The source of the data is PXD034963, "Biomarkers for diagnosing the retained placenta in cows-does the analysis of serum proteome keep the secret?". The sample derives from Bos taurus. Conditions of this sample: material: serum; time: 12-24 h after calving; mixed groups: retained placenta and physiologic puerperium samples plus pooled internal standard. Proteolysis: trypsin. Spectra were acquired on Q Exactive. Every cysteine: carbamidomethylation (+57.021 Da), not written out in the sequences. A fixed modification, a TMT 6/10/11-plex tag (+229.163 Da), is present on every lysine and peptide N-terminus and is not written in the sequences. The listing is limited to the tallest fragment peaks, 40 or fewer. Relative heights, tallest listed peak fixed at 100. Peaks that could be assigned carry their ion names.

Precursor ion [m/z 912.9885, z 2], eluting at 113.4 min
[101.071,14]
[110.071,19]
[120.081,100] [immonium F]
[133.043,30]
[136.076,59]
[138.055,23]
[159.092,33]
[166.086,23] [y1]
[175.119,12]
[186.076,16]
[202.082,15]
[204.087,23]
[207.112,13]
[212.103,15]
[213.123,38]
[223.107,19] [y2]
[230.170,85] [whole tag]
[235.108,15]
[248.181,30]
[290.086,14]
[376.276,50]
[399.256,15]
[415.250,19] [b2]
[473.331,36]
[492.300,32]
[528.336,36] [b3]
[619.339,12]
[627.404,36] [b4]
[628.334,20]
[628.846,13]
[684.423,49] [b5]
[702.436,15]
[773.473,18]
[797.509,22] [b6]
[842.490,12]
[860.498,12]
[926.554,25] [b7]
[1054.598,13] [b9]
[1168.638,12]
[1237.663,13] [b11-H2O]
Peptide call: NALVGIEGANSIFSGF [0.99]
PTMs: only the fixed ones
Mass error: +0.2 ppm
Bond coverage: 9 of 15
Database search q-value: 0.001